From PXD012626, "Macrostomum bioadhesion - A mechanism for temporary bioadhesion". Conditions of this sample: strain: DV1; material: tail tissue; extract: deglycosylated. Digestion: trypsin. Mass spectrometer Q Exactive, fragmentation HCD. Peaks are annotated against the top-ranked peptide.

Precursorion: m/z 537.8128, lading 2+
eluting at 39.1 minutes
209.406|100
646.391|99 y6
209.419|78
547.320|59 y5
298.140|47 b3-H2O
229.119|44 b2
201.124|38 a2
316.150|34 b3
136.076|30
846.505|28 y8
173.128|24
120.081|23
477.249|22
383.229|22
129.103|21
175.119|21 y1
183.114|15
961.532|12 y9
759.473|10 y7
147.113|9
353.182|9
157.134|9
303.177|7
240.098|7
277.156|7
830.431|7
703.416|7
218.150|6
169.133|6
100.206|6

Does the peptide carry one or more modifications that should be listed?
No modifications to list.

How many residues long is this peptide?
10 residues.

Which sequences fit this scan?
LDSIVSSVVR
Confidence: very high

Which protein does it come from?
VWFA domain-containing protein (A0A1I8JFZ9), residues 722 to 731; the same sequence is also encoded elsewhere (other genes: 13).